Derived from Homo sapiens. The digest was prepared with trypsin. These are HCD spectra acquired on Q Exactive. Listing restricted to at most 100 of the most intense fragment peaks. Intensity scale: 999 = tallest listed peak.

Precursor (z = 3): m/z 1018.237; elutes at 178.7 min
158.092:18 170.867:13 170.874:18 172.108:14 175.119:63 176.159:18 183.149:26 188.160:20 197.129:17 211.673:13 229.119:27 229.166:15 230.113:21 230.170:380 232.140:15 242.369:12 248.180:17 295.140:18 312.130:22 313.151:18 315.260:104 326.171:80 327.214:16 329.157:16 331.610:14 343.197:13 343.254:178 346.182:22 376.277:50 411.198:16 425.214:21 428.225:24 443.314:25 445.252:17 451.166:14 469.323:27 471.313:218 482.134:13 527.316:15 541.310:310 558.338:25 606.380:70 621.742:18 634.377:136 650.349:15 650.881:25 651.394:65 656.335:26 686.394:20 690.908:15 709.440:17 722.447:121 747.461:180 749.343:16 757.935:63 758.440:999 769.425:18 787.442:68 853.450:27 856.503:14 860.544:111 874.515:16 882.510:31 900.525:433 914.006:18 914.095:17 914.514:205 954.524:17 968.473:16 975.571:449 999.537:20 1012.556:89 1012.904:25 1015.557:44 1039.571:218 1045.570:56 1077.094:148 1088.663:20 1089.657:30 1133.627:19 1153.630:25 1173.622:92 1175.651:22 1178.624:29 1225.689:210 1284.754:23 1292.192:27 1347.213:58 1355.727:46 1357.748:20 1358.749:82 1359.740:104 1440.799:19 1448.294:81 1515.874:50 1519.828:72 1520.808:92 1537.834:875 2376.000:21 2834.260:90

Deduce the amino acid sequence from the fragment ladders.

Charge 3+ and m/z 1018.237 put the neutral mass of the precursor at 3051.689 Da.

y series | from C-terminus | start H2O + H+ (19.018):
y1 175.119: +156.101 = R
y2 232.140: +57.021 = G
y3 346.182: +114.042 = N
y4 445.252: +99.070 = V
y5 558.338: +113.086 = L/I
y6 686.394: +128.056 = Q
y7 787.442: +101.048 = T
y8 900.525: +113.083 = L/I
y9 1015.557: +115.032 = D
y11 1225.689: +210.132 = possibly L/I + P (order not shown)
y(n) 1537.834: +312.145 = a stretch of undetermined residues
Remainder from the last y ion to MH+: 1514.86 = a stretch of undetermined residues

b ladder (N-terminus first), start = proton (1.007):
b1 343.254: +342.247 = L/I with the terminal +229.16
b2 471.313: +128.059 = Q
b3 634.377: +163.064 = Y
b4 747.461: +113.084 = L/I
b5 860.544: +113.083 = L/I
b6 975.571: +115.027 = D
b7 1088.663: +113.092 = L/I
b(n) 1515.874: +427.211 = a stretch of undetermined residues

That gives (tmt)-LQYLLDL[427.211 Da][312.145 Da][210.132 Da]DLTQLVNGR; these steps do not settle the rest. L is written for L/I.

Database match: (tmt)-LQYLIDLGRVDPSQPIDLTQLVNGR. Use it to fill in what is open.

GRVD weighs 427.218, for the gap of 427.211.
PSQ weighs 312.143, for the gap of 312.145.
PI weighs 210.137, for the gap of 210.132.
The peptide's calculated mass is 3051.692 Da.

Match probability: 99%
Fragment assignments: 175.119 = y1, 232.140 = y2, 346.182 = y3, 445.252 = y4, 558.338 = y5, 686.394 = y6, 787.442 = y7, 900.525 = y8, 1015.557 = y9, 1225.689 = y11, 1537.834 = y14, 769.425 = y14²⁺, 954.524 = y17²⁺, 1039.571 = y19²⁺, 1153.630 = y21²⁺, 1355.727 = y24²⁺, 343.254 = b1, 471.313 = b2, 634.377 = b3, 747.461 = b4, 860.544 = b5, 975.571 = b6, 1088.663 = b7, 651.394 = b9²⁺, 1515.874 = b11, 758.440 = b11²⁺, 914.514 = b14²⁺, 1077.094 = b17²⁺, 1133.627 = b18²⁺, 158.092 = y1-NH3, 329.157 = y3-NH3, 428.225 = y4-NH3, 541.310 = y5-NH3, 882.510 = y8-H2O, 1519.828 = y14-H2O, 1520.808 = y14-NH3, 1347.213 = y24-NH3²⁺, 1284.754 = b9-NH3, 1175.651 = b19-NH3²⁺, 315.260 = a1, 443.314 = a2, 606.380 = a3, 1012.556 = prec-NH3³⁺, 229.119 = ID internal, 230.113 = TQ internal, 295.140 = PSQ-H2O internal, 313.151 = PSQ internal, 326.171 = PID internal, 327.214 = LGR internal, 343.197 = LTQ internal, 230.170 = whole tag